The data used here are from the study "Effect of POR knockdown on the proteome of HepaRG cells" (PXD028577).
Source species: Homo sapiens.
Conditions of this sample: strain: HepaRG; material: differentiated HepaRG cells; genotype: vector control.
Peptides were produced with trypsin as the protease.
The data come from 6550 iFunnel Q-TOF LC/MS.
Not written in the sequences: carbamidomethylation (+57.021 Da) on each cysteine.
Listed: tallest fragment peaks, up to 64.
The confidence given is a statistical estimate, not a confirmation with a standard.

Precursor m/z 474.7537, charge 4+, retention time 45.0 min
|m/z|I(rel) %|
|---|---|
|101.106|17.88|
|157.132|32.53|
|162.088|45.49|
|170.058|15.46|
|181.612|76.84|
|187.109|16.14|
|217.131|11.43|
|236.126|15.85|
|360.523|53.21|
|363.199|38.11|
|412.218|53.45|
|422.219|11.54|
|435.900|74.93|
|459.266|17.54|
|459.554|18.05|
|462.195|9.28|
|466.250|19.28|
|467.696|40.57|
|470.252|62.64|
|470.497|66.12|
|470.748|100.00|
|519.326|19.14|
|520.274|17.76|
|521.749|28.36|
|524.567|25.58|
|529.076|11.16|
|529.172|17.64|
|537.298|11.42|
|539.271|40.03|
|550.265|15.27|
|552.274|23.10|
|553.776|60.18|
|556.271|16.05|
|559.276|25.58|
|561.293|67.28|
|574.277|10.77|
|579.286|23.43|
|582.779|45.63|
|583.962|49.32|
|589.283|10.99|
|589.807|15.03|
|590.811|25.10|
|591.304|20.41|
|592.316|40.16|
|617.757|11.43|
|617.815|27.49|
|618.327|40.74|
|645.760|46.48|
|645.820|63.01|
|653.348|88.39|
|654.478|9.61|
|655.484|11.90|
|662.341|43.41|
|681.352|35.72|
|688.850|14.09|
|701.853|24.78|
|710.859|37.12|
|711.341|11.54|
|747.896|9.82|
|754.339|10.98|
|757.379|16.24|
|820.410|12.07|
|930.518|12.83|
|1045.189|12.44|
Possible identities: not identified
Observed mass: 1894.986 Da